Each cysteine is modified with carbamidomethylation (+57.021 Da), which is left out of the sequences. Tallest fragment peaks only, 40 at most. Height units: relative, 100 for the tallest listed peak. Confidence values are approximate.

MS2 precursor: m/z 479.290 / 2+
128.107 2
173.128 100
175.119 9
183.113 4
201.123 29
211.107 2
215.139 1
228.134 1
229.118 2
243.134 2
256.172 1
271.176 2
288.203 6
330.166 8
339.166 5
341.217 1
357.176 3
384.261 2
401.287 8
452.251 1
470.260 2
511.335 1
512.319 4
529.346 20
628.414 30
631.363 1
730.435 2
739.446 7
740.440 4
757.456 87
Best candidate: SIEVQLLR
Probability correct: 99%
Bond coverage: 6 of 7 | Precursor neutral mass: 956.565 Da | Residues whose order the peaks leave open: S1-I2
Fragment matches: {"173.128": "a2", "175.119": "y1", "183.113": "b2-H2O", "201.123": "b2", "211.107": "int(EV-H2O)", "215.139": "int(IE-CO)", "228.134": "int(VQ)", "229.118": "int(EV)", "243.134": "int(IE)", "271.176": "y2-NH3", "288.203": "y2", "330.166": "b3", "339.166": "int(EVQ-H2O)", "341.217": "int(VQL)", "357.176": "int(EVQ)", "384.261": "y3-NH3", "401.287": "y3", "470.260": "int(IEVQ)", "511.335": "y4-H2O", "512.319": "y4-NH3", "529.346": "y4", "628.414": "y5", "739.446": "y6-H2O", "757.456": "y6"}

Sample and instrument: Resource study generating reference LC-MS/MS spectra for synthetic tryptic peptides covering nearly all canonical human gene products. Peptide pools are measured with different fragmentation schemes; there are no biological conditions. Sample conditions: run type: standard. For these spectra the fragmentation method was HCD. Sample: chemically synthesised peptides.